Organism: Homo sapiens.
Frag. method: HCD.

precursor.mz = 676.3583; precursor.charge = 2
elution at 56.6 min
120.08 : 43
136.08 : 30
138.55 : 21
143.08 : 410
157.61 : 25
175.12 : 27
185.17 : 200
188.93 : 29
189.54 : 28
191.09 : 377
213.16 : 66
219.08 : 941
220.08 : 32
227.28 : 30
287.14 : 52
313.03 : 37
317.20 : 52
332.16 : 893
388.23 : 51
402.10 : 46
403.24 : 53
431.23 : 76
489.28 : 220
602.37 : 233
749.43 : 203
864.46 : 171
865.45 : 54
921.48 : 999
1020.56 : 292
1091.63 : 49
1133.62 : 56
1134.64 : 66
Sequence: SMLVGDFITAAAR
Estimated confidence: 0.99
Could also be: none in contention
Formula: C59H98N16O18S
Precursor error: +4.0 ppm
Explained intensity: 86%
Cleavages seen: 10 of 12
Protein: Ral GTPase-activating protein subunit alpha-2 (RALGAPA2, Q2PPJ7)
Taxon: Homo sapiens
Measured neutral mass: 1350.702 Da
Residues the ladder does not order: S1-M2
Ions assigned: 120.08 -> imm. F, 143.08 -> int(AA), 175.12 -> y1+, 185.17 -> int(LV-CO), 191.09 -> a2+, 213.16 -> int(LV), 219.08 -> b2+, 317.20 -> y3+, 332.16 -> b3+, 388.23 -> y4+, 403.24 -> a4+, 431.23 -> b4+, 489.28 -> y5+, 602.37 -> y6+, 749.43 -> y7+, 864.46 -> y8+, 921.48 -> y9+